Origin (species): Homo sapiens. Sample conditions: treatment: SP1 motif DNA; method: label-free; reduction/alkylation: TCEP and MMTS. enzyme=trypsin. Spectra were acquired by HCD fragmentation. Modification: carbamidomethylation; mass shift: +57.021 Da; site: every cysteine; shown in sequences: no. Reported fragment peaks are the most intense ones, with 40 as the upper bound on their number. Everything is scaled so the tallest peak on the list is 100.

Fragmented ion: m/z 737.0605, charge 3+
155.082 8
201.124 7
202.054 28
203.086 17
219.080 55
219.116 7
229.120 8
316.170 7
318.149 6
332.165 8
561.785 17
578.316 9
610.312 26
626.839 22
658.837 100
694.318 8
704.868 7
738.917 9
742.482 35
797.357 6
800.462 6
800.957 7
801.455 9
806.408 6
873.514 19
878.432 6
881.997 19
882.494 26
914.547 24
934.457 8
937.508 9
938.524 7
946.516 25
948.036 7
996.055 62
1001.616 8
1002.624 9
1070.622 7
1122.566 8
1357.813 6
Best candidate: AM(+15.99)VEYEIDLQKMPLGKLSK
Posterior probability: 90%
Modified residues: oxidation on M2; Mass error: +2.8 ppm; Bonds covered: 7 of 18; Protein match: Poly [ADP-ribose] polymerase 1 (PARP1, P09874); Residues: 685-703; Measured neutral mass: 2208.160 Da
Peak assignments: 155.082: b2-CH4SO, 219.080: b2, 318.149: b3, 742.482: y7, 800.462: y14++, 800.957: y14++ isotope, 801.455: y14++ 2nd isotope, 873.514: y8, 881.997: y15++, 882.494: y15++ isotope, 937.508: y16-H2O++, 946.516: y16++, 996.055: y17++, 1001.616: y9, 1002.624: y9 isotope